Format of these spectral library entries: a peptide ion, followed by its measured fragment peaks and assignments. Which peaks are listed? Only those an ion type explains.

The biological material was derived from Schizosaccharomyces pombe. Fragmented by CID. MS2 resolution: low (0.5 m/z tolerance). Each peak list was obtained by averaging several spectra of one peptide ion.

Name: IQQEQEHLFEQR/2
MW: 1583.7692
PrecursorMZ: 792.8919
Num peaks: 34
303.2 530 y2
432.3 347 y3
499.4 116 b4
579.3 999 y4
580.3 189 y4+i
610.3 124 b5-17
627.3 113 b5
672.5 534 y10^2
692.5 527 y5
736.5 219 y11^2
738.3 118 b6-18
739.3 192 b6-17
756.2 188 b6
784.1 709 p-18^2
829.4 724 y6
830.5 330 y6+i
876.4 119 b7-17
893.3 409 b7
894.3 133 b7+i
958.4 489 y7
959.6 157 y7+i
1006.4 962 b8
1007.6 287 b8+i
1086.4 342 y8
1087.4 161 y8+i
1153.4 520 b9
1154.5 197 b9+i
1215.4 384 y9
1216.6 98 y9+i
1282.7 708 b10
1283.7 145 b10+i
1326.5 124 y10-17
1343.6 290 y10
1344.7 155 y10+i
Certainty: almost certain

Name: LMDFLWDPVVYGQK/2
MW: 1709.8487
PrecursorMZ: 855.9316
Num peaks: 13
507.0 107 b4
602.2 67 b5-18
620.2 382 b5
734.2 84 y12^2
790.3 639 y7
791.4 212 y7+i
806.2 519 b6
905.2 657 y8
921.2 411 b7
1091.3 999 y9
1204.4 258 y10
1379.5 161 b11
1380.3 86 b11+i
Certainty: almost certain

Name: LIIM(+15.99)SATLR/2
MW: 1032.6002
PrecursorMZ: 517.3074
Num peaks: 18
175.2 21 y1
199.1 107 a2
227.2 203 b2
274.3 27 y5^2
340.2 78 b3
404.4 44 y7^2
460.4 94 y4
461.4 14 y4+i
487.3 65 b4
508.4 102 p-18^2
547.3 239 y5
556.4 24 b5-18
574.3 22 b5
694.3 442 y6
695.4 54 y6+i
807.4 999 y7
808.5 103 y7+i
859.5 21 b8
Certainty: almost certain

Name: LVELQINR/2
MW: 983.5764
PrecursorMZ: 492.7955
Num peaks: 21
185.2 142 a2
213.1 148 b2
272.1 33 y2-17
289.2 132 y2
342.2 86 b3
402.4 221 y3
403.2 25 y3+i
455.3 92 b4
456.4 24 b4+i
484.1 298 p-18^2
530.4 217 y4
531.3 32 y4+i
583.3 81 b5
643.4 283 y5
644.5 37 y5+i
696.5 84 b6
754.4 24 y6-18
755.4 33 y6-17
772.4 999 y6
773.5 135 y6+i
810.5 33 b7
Certainty: almost certain

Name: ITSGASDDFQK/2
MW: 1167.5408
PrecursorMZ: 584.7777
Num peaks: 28
187.2 50 a2
215.1 114 b2
412.3 42 b5-18
422.3 66 y3
430.3 66 b5
468.8 682 y9-18^2
477.7 140 y9^2
499.1 24 b6-18
528.2 107 y10^2
537.3 62 y4
575.7 684 p-18^2
652.3 100 y5
653.3 23 y5+i
729.2 23 b8-18
739.3 391 y6
740.4 91 y6+i
747.4 46 b8
810.4 92 y7
811.5 23 y7+i
867.3 154 y8
868.3 41 y8+i
894.3 23 b9
936.3 59 y9-18
954.4 999 y9
955.5 309 y9+i
1022.3 66 b10
1023.3 35 b10+i
1055.4 68 y10
Certainty: almost certain